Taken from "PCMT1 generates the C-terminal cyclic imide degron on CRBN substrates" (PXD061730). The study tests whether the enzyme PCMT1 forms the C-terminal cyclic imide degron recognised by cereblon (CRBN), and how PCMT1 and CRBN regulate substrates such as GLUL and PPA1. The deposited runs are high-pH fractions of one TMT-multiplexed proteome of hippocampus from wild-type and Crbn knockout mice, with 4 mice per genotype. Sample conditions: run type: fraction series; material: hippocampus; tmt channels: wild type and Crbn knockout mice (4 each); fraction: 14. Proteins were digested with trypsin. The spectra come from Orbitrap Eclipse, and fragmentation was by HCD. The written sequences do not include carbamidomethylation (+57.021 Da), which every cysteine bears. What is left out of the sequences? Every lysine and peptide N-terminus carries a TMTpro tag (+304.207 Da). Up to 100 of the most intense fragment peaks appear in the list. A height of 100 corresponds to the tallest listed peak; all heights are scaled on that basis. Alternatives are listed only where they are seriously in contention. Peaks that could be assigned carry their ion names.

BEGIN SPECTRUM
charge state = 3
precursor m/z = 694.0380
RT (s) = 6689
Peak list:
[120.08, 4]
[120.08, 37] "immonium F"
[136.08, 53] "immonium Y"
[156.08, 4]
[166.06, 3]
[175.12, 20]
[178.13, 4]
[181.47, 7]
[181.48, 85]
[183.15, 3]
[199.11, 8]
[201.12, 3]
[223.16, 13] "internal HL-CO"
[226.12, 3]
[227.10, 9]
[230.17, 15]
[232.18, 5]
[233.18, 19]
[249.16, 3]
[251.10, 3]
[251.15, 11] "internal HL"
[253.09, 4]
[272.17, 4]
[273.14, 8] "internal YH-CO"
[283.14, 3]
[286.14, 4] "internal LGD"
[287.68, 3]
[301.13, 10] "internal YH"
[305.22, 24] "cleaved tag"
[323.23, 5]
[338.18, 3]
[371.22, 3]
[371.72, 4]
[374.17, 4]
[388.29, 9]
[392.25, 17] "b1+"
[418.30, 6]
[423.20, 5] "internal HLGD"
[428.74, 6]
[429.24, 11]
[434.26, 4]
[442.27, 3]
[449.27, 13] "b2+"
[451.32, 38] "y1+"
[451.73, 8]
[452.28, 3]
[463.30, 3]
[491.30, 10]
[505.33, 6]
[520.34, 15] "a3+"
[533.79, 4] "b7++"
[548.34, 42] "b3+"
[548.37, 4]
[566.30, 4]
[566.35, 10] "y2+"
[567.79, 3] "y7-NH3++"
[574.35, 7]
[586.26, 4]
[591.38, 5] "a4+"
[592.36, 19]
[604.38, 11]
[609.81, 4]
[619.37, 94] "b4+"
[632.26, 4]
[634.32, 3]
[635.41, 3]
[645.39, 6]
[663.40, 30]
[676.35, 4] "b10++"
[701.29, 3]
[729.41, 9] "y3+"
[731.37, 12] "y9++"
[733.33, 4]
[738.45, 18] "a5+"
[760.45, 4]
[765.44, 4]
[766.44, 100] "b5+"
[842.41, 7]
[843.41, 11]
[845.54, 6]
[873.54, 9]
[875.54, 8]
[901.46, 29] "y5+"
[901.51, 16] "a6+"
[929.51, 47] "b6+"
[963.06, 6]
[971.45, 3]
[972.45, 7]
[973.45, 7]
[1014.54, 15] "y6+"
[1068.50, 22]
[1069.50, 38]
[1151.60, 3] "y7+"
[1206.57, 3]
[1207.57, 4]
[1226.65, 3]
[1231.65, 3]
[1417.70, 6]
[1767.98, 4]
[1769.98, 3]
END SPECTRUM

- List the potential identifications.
  SGVAFYHLGDYDK - 0.99
Probably mixed in: SLSAPLHPEFEEVYR (3+, m/z 693.37): 175.12 y1+, 338.18 y2+, 505.33 b2+, 566.30 y4+, 592.36 b3+, 663.40 b4+, 760.45 b5+, 842.41 y6+, 873.54 b6+, 971.45 y7+, 1068.50 y8+